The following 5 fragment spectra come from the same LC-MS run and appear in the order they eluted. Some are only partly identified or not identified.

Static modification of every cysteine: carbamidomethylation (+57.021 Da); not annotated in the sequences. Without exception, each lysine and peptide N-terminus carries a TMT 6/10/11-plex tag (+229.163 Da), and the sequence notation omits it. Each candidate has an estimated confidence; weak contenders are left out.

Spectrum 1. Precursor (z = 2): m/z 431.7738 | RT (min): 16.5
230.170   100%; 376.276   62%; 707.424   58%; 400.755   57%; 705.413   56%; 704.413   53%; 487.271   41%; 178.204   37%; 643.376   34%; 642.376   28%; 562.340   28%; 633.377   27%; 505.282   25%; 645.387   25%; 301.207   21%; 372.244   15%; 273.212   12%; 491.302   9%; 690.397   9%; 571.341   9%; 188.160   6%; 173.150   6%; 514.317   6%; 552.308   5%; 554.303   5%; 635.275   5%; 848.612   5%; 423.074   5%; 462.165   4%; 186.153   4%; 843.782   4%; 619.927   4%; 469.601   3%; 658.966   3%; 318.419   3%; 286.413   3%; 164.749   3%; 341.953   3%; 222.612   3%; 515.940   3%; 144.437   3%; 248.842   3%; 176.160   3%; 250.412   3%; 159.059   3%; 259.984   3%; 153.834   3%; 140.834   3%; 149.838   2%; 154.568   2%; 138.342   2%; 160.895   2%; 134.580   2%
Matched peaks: no assignments
Possible identities: unidentified

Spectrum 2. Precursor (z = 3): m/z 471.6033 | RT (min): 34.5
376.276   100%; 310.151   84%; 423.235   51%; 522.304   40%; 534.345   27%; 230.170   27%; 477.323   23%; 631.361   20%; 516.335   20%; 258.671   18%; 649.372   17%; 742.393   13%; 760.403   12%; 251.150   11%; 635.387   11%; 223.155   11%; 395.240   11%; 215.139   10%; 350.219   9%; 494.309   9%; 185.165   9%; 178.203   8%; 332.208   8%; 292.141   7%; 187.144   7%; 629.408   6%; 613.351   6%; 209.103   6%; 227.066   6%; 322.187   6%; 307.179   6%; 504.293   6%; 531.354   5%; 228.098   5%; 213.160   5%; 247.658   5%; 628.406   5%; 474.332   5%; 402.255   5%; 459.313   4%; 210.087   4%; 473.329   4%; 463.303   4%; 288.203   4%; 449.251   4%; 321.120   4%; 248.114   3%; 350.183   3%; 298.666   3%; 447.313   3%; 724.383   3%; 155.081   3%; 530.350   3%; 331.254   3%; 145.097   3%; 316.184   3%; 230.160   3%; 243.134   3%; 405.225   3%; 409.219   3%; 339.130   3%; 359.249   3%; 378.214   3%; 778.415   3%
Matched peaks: no assignments
Possible identities: none found

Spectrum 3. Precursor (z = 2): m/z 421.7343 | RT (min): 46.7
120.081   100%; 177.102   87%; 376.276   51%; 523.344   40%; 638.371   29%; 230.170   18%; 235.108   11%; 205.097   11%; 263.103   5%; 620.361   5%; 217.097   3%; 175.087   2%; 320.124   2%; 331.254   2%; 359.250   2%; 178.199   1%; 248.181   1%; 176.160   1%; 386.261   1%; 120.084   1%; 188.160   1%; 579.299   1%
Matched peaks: no assignments
Possible identities: unassigned

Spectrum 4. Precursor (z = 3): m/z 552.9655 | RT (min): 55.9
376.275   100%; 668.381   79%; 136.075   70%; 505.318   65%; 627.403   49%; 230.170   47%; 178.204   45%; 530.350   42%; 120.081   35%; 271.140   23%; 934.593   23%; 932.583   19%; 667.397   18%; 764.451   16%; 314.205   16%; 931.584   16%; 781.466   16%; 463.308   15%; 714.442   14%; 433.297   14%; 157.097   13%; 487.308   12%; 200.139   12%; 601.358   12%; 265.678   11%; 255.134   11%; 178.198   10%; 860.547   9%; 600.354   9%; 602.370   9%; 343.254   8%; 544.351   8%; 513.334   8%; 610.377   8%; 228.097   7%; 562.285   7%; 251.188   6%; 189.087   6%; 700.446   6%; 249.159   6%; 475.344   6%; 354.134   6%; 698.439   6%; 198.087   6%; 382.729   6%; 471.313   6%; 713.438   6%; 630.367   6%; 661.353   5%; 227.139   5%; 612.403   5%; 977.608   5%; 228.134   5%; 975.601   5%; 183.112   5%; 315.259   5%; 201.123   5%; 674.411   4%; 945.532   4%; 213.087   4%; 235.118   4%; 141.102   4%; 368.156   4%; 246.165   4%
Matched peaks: no assignments
Possible identities: unassigned

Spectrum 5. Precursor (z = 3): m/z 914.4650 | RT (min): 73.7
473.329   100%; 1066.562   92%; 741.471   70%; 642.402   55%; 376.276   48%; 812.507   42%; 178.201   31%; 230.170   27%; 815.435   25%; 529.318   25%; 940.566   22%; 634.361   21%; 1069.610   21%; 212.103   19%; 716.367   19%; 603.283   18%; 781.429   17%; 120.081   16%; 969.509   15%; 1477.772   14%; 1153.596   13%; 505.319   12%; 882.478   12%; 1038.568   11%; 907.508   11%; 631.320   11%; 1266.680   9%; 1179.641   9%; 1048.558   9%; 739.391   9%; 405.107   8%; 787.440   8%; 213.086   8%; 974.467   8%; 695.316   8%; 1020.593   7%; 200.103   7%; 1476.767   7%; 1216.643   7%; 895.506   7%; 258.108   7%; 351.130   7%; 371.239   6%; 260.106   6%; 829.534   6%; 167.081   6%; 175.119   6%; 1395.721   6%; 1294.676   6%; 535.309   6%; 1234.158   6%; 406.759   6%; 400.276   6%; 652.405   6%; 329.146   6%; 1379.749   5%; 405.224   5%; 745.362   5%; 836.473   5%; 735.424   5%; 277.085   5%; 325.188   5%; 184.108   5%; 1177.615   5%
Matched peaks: no assignments
Possible identities: none found

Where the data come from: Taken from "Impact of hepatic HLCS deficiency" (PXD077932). This one is from Mus musculus. Study of how liver-specific loss of the biotin ligase Hlcs, which removes all biotin-dependent carboxylation, changes the liver proteome. Livers of 24 h fasted Hlcs floxed mice injected with eGFP (control) or iCre virus were pooled in one TMT 10-plex set and fractionated into 24 fractions. Conditions of this sample: run type: fraction series; material: liver; genotype: Hlcs floxed; time: 24 h fasted; tmt mix: eGFP-injected control and iCre-injected Hlcs liver knockout; fraction: 15. Proteins were proteolysed with trypsin. Which instrument and fragmentation? Orbitrap Fusion Lumos and HCD.